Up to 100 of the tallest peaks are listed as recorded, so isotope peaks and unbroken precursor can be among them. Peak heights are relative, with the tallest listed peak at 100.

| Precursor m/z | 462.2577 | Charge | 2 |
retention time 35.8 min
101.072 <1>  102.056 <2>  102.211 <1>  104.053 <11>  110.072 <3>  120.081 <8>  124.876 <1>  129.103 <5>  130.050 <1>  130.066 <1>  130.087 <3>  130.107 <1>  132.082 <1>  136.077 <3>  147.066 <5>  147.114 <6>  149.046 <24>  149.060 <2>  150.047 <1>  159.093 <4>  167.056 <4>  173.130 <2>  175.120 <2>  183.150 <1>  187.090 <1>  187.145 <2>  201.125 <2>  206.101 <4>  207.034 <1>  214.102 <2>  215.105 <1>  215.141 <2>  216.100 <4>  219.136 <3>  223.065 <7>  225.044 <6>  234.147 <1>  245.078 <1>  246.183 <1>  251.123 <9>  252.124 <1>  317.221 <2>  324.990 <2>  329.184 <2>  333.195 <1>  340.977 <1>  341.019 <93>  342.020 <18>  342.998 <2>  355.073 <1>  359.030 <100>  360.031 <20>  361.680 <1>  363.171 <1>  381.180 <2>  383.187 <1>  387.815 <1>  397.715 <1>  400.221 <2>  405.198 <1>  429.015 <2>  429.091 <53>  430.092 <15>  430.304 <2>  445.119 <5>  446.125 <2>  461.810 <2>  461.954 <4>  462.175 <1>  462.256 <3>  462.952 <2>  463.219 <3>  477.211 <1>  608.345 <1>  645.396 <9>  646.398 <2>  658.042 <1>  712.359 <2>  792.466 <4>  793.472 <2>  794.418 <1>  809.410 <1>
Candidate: MFSQLAVK
Estimated probability: 90%
Modified residues: none
Molecular formula: C42H70N10O11S
Monoisotopic mass: 922.4946 Da
Error: +6.7 ppm
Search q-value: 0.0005
From protein: Ribonuclease Z (TRZ1, P36159)
Residues: 520-527
Taxon: Saccharomyces cerevisiae
Observed mass: 922.501 Da
Ion assignments:
m/z 147.114: y(1)
m/z 246.183: y(2)
m/z 317.221: y(3)
m/z 430.304: y(4)
m/z 645.396: y(6)
m/z 792.466: y(7)
m/z 129.103: y(1)-18
m/z 130.087: y(1)-17
m/z 251.123: a(2)
m/z 462.256: prec^2
m/z 101.072: Imm-Q
m/z 104.053: Imm-M
m/z 120.081: Imm-F
m/z 252.124: a(2) iso1
m/z 646.398: y(6) iso1
m/z 793.472: y(7) iso1

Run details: Origin (species): Saccharomyces cerevisiae. The study screens AMPylated (and phosphorylated) proteins in yeast mitochondria from wild-type cells and cells lacking the SelO-family AMPylase Fmp40. Percoll-purified mitochondria from both strains were analysed label-free, alongside Trx3-myc pull-downs from both backgrounds. A role for Atp16 serine 29 modification in ATP synthase coupling was then tested with point mutants. Recorded for this sample: material: mitochondria; genotype: wild type; method: Orbitrap Exploris 480, DDA positive mode. Proteolytic enzyme: trypsin. Fragmentation was carried out by HCD.